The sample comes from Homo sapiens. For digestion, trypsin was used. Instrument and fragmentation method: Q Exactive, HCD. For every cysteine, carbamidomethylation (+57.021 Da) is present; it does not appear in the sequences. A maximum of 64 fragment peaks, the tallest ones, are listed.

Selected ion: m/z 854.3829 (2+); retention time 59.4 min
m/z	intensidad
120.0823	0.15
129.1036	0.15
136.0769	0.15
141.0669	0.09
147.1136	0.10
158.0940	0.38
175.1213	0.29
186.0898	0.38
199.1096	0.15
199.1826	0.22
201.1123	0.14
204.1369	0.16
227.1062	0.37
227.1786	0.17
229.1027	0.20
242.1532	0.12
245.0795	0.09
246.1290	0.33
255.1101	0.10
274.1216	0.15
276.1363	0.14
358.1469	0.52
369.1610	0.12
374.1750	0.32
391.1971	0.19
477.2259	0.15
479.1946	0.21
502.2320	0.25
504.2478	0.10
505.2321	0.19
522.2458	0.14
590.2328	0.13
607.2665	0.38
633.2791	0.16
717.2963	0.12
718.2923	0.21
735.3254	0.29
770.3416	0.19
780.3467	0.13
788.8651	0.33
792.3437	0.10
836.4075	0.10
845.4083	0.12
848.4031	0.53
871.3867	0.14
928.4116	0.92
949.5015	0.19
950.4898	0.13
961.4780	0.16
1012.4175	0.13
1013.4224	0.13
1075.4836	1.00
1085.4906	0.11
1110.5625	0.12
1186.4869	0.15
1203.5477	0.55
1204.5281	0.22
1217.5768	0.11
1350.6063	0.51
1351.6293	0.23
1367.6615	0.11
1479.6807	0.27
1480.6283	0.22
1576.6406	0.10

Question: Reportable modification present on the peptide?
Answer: No, none to report.

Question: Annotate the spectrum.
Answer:
175.1213,y_1
391.1971,y_3
607.2665,y_5
770.3416,y_6
871.3867,y_7
928.4116,y_8
1075.4836,y_9
1203.5477,y_10
1350.6063,y_11
788.8651,y_13 2+
229.1027,b_2
358.1469,b_3
633.2791,b_5
780.3467,b_6
158.0940,y_1-NH3
374.1750,y_3-NH3
502.2320,y_4-H2O
199.1096,internal-PE-CO
227.1062,internal-PE
276.1363,internal-FQ
120.0823,imm F
136.0769,imm Y

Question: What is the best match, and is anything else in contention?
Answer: MPEFQFGTYSESER
Probability: 99%